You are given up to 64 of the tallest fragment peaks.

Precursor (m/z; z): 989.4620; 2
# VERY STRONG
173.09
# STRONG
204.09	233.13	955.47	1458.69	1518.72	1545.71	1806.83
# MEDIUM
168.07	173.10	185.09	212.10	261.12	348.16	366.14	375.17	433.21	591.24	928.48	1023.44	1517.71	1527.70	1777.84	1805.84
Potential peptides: {"GSFGPARGPQPNYESPYPG": "uncertain, 60%"}
Peak annotations: y2 = 173.09; int SP = 185.09; int PN = 212.10; int PY-CO = 233.13; int PY = 261.12; int SPY = 348.16; int PNY = 375.17; y4 = 433.21; int PNYES = 591.24; b10 = 955.47; y9 = 1023.44; b14 = 1458.69; a15 = 1517.71; b15-H2O = 1527.70; b15 = 1545.71; a17 = 1777.84; b17 = 1805.84

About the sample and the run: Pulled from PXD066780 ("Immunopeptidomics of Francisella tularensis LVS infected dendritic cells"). Digestion: none; peptides measured without protease treatment. The peptides were measured on Q Exactive.